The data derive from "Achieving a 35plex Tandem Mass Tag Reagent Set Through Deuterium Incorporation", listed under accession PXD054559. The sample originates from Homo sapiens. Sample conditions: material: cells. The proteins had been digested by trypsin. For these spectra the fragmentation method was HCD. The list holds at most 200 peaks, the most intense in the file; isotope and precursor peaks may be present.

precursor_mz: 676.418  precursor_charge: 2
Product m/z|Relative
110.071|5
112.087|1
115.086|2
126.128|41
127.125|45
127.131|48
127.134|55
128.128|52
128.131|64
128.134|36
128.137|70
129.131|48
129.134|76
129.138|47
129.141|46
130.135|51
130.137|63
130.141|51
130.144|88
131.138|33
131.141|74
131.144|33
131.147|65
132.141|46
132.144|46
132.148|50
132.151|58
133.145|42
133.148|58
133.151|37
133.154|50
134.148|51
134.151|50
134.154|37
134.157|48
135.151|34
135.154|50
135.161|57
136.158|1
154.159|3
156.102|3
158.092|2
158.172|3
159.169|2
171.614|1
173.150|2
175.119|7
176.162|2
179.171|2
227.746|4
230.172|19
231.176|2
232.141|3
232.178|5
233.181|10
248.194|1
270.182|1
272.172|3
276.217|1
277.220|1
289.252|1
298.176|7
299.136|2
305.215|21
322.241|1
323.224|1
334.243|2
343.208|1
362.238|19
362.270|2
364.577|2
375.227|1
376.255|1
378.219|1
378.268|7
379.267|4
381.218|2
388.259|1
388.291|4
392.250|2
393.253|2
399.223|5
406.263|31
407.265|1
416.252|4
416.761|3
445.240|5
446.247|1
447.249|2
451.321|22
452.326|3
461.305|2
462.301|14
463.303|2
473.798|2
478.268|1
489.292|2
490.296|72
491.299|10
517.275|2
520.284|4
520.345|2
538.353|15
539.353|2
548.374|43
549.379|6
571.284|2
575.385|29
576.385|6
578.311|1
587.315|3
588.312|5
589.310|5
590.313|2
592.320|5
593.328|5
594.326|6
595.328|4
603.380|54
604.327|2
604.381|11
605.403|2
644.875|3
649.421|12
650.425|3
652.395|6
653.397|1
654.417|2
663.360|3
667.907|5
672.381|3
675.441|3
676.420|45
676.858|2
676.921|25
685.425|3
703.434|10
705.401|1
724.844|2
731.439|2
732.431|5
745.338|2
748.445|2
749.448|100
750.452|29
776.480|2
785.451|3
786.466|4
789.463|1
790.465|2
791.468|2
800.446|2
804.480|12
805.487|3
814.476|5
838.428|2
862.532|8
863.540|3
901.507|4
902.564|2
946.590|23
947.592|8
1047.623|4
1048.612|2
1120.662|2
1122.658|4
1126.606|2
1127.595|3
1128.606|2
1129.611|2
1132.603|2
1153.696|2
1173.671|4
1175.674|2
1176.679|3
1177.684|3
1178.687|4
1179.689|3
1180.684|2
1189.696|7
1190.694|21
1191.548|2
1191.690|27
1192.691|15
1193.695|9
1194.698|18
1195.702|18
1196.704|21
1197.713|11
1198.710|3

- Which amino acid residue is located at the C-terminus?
  K, lysine.

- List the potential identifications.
  (tmtpro)-GQIPNSK(tmtpro)
Match probability: 90%

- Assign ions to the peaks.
  451.321 is y1, 538.353 is y2, 652.395 is y3, 749.448 is y4, 375.227 is y4^2, 862.532 is y5, 362.238 is b1, 490.296 is b2, 603.380 is b3, 814.476 is b5, 901.507 is b6, 520.345 is y2-H2O, 731.439 is y4-H2O, 334.243 is a1, 462.301 is a2, 575.385 is a3, 667.907 is parent-NH3^2, 299.136 is PNS internal, 305.215 is cleaved tag, 126.128 is reporter ion, 127.125 is reporter ion, 127.131 is reporter ion, 127.134 is reporter ion, 128.128 is reporter ion, 128.131 is reporter ion, 128.134 is reporter ion, 128.137 is reporter ion, 129.131 is reporter ion, 129.134 is reporter ion, 129.138 is reporter ion, 129.141 is reporter ion, 130.135 is reporter ion, 130.137 is reporter ion, 130.141 is reporter ion, 130.144 is reporter ion, 131.138 is reporter ion, 131.141 is reporter ion, 131.144 is reporter ion, 131.147 is reporter ion, 132.141 is reporter ion, 132.144 is reporter ion, 132.148 is reporter ion, 132.151 is reporter ion, 133.145 is reporter ion, 133.148 is reporter ion, 133.151 is reporter ion, 133.154 is reporter ion, 134.148 is reporter ion, 134.151 is reporter ion, 134.154 is reporter ion, 134.157 is reporter ion, 135.151 is reporter ion, 135.154 is reporter ion, 135.161 is reporter ion, 136.158 is reporter ion M+1, 452.326 is y1 M+1, 463.303 is a2 M+1, 491.299 is b2 M+1, 539.353 is y2 M+1, 576.385 is a3 M+1, 604.381 is b3 M+1, 653.397 is y3 M+1, 750.452 is y4 M+1, 863.540 is y5 M+1

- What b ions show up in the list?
  b1, b2, b3, b5 and b6.

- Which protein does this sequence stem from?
  Transcription initiation factor TFIID subunit 11 (TAF11, Q15544), residues 198 to 204.

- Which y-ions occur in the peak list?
  y1, y2, y3, y4 and y5.